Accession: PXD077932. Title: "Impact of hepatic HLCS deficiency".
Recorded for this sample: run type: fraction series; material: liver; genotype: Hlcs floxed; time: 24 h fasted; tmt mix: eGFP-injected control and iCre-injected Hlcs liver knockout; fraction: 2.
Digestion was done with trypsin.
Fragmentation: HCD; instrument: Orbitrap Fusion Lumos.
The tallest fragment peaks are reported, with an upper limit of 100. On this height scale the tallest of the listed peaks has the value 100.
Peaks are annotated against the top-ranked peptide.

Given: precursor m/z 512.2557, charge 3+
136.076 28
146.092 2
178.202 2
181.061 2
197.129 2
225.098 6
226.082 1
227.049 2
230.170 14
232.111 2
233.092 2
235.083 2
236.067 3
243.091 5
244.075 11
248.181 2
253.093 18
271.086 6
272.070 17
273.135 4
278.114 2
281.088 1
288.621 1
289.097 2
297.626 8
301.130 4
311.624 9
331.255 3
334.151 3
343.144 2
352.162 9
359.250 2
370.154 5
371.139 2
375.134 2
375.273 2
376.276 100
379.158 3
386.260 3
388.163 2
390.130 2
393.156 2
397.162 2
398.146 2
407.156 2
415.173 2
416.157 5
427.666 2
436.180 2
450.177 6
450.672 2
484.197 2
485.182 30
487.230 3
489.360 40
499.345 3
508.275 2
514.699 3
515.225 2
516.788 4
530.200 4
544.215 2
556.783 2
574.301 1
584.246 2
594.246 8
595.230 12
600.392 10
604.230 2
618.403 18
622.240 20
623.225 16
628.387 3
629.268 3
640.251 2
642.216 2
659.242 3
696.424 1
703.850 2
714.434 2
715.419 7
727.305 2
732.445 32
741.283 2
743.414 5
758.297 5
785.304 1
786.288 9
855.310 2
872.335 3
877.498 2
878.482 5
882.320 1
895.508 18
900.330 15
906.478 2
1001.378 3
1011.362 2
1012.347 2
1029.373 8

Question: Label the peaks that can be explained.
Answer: y1 +K[+229.1629] (376.276), y2 +I (489.360), y3 +E (618.403), y4 +N (732.445), y5 +Y (895.508), y6++ +H (516.788), y7++ +D (574.301), y9++ +C[+57.0215]V (703.850), b2 +QC[+57.0215] (289.097), b3 +V (388.163), b5 +DH (640.251), y1-NH3 (359.250), y3-H2O (600.392), y4-H2O (714.434), y4-NH3 (715.419), y5-H2O (877.498), y5-NH3 (878.482), y6-NH3++ (508.275), b2-H2O (271.086), b2-NH3 (272.070), b3-H2O (370.154), b3-NH3 (371.139), b4-H2O (485.182), b5-H2O (622.240), b5-NH3 (623.225), b5-H2O++ (311.624), b6-H2O (785.304), b6-NH3 (786.288), b6-H2O++ (393.156), b7-NH3 (900.330), b7-H2O++ (450.177), b7-NH3++ (450.672), b8-NH3 (1029.373), b8-H2O++ (514.699), int DH-CO (225.098), int DH (253.093), int HY-CO (273.135), int YN (278.114), int HY (301.130), int VDH (352.162), int C[+57.0215]VD (375.134), int YNE (407.156), int HYN (415.173), int DHY (416.157), int VDHY (515.225), int DHYN (530.200), int HYNE (544.215), imm(Y) (136.076), intact tag (230.170)

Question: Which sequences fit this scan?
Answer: QC[+57.0215]VDHYNEIK[+229.1629]
Confidence: 99%

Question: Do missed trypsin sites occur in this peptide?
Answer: None were missed.

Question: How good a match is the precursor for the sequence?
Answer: Expected m/z 512.2556; deviation +0.3 ppm.